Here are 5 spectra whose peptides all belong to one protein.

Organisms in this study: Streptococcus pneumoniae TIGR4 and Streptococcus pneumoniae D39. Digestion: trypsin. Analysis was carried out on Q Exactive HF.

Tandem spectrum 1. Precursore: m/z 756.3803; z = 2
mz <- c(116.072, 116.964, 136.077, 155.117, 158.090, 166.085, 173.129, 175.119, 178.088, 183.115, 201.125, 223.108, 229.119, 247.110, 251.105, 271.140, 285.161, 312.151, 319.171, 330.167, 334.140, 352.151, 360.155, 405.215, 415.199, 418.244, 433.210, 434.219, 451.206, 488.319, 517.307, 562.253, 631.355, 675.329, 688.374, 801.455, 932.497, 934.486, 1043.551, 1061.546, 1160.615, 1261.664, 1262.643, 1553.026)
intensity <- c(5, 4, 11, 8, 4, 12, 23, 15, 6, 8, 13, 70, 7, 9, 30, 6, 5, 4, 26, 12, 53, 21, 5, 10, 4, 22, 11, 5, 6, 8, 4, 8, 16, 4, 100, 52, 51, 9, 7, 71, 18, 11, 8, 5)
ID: SYTVEMLGNVVGSR
Estimated confidence: near certain
Ions assigned: 175.119 is y1; 319.171 is y3; 418.244 is y4; 517.307 is y5; 631.355 is y6; 688.374 is y7; 801.455 is y8; 932.497 is y9; 1061.546 is y10; 1160.615 is y11; 1261.664 is y12; 251.105 is b2; 352.151 is b3; 158.090 is y1-NH3; 1043.551 is y10-H2O; 334.140 is b3-H2O; 433.210 is b4-H2O; 562.253 is b5-H2O; 223.108 is a2; 173.129 is TV-CO internal; 201.125 is TV internal; 229.119 is VE internal; 271.140 is GNV internal; 330.167 is TVE internal; 136.077 is immonium Y

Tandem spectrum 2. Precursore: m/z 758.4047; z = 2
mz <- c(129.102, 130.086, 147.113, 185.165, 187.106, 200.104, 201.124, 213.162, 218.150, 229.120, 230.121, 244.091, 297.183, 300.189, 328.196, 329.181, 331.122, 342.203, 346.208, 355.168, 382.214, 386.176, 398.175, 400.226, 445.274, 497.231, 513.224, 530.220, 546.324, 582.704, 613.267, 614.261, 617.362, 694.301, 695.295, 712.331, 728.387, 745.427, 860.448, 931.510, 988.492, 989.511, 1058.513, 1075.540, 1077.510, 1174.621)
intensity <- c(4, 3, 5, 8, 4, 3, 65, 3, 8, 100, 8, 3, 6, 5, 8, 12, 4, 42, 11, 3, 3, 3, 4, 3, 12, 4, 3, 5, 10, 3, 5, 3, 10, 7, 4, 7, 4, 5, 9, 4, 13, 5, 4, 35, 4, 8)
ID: DLLVSGADQATVQAK
Estimated confidence: near certain
Ions assigned: 147.113 is y1; 218.150 is y2; 346.208 is y3; 445.274 is y4; 546.324 is y5; 617.362 is y6; 745.427 is y7; 860.448 is y8; 988.492 is y10; 1075.540 is y11; 1174.621 is y12; 229.120 is b2; 342.203 is b3; 129.102 is y1-H2O; 130.086 is y1-NH3; 328.196 is y3-H2O; 329.181 is y3-NH3; 728.387 is y7-NH3; 1058.513 is y11-NH3; 201.124 is a2; 185.165 is LV-CO internal; 187.106 is VS internal; 200.104 is QA internal; 213.162 is LV internal; 244.091 is DQ internal; 331.122 is SGAD internal

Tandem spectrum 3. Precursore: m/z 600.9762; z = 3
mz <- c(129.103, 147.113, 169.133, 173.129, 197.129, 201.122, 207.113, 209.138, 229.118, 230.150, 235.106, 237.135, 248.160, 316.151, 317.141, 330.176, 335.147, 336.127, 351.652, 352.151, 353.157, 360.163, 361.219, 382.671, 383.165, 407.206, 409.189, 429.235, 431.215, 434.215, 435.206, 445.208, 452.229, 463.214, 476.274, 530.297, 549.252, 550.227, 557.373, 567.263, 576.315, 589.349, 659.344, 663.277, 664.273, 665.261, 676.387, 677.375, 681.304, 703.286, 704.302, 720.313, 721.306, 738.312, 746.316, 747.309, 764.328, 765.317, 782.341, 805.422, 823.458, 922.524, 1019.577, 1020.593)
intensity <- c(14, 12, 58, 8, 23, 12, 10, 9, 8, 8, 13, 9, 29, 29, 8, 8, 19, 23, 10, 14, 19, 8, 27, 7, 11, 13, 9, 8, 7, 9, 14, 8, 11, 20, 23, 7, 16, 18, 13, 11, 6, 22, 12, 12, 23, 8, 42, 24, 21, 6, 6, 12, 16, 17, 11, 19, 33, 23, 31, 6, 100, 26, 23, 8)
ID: QSHVDNTPVFSLDLTK
Estimated confidence: near certain
Ions assigned: 147.113 is y1; 248.160 is y2; 476.274 is y4; 589.349 is y5; 676.387 is y6; 823.458 is y7; 922.524 is y8; 1019.577 is y9; 353.157 is b3; 452.229 is b4; 681.304 is b6; 782.341 is b7; 129.103 is y1-H2O; 230.150 is y2-H2O; 335.147 is b3-H2O; 336.127 is b3-NH3; 434.215 is b4-H2O; 435.206 is b4-NH3; 550.227 is b5-NH3; 663.277 is b6-H2O; 664.273 is b6-NH3; 764.328 is b7-H2O; 765.317 is b7-NH3; 382.671 is b7-H2O^2; 383.165 is b7-NH3^2; 169.133 is PV-CO internal; 173.129 is SL-CO internal; 197.129 is PV internal; 201.122 is SL internal; 207.113 is FS-CO internal; 209.138 is HV-CO internal; 229.118 is LD internal; 235.106 is FS internal; 237.135 is HV internal; 316.151 is SLD internal; 429.235 is SLDL internal; 659.344 is PVFSLD internal

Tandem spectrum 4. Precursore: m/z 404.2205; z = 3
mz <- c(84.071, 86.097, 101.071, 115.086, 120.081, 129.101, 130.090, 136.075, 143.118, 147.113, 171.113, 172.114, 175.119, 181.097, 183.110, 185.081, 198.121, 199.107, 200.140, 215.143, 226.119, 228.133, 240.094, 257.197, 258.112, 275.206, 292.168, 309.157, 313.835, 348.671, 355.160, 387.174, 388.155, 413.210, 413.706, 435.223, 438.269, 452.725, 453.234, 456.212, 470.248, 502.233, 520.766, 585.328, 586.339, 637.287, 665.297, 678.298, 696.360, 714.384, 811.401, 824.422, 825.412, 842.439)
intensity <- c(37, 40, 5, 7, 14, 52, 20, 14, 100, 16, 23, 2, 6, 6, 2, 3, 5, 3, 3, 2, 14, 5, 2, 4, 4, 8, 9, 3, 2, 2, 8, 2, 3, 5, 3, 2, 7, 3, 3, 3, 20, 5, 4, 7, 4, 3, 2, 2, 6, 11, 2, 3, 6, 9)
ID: GITPQEFYKK
Estimated confidence: near certain
Ions assigned: 147.113 is y1; 275.206 is y2; 438.269 is y3; 585.328 is y4; 714.384 is y5; 842.439 is y6; 470.248 is y7^2; 313.835 is y7^3; 520.766 is y8^2; 171.113 is b2; 129.101 is y1-H2O; 257.197 is y2-H2O; 696.360 is y5-H2O; 824.422 is y6-H2O; 825.412 is y6-NH3; 413.210 is y6-NH3^2; 143.118 is a2; 181.097 is TP-H2O internal; 198.121 is PQ-CO internal; 199.107 is TP internal; 226.119 is PQ internal; 355.160 is PQE internal; 86.097 is immonium L/I; 101.071 is immonium Q; 120.081 is immonium F; 136.075 is immonium Y

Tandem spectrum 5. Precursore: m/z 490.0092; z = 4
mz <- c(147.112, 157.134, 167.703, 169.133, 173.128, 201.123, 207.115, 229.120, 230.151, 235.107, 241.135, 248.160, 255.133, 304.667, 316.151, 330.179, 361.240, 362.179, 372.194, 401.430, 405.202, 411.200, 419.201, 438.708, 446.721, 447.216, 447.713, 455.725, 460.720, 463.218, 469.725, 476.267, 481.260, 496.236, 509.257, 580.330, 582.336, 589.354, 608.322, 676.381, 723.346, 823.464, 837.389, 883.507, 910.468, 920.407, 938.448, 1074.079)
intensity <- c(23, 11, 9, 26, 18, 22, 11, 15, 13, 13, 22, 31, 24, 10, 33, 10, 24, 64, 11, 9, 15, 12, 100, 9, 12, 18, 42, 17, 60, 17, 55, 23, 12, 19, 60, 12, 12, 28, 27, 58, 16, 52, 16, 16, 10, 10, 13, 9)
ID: RQSHVDNTPVFSLDLTK
Estimated confidence: near certain
Ions assigned: 147.112 is y1; 248.160 is y2; 361.240 is y3; 476.267 is y4; 589.354 is y5; 676.381 is y6; 823.464 is y7; 372.194 is b3; 509.257 is b4; 255.133 is b4^2; 608.322 is b5; 304.667 is b5^2; 723.346 is b6; 362.179 is b6^2; 837.389 is b7; 419.201 is b7^2; 938.448 is b8; 469.725 is b8^2; 230.151 is y2-H2O; 330.179 is y6-NH3^2; 460.720 is b8-H2O^2; 481.260 is a4; 580.330 is a5; 173.128 is SL-CO internal; 201.123 is SL internal; 235.107 is FS internal; 316.151 is SLD internal; 463.218 is FSLD internal

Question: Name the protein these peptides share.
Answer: Aminopeptidase (pepC, A0A0H2ZR44, Streptococcus pneumoniae).

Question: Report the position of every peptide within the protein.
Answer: RQSHVDNTPVFSLDLTK (41-57), QSHVDNTPVFSLDLTK (42-57), DLLVSGADQATVQAK (188-202), GITPQEFYKK (241-250), SYTVEMLGNVVGSR (275-288).

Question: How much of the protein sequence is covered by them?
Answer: 56 of its 444 residues (13%).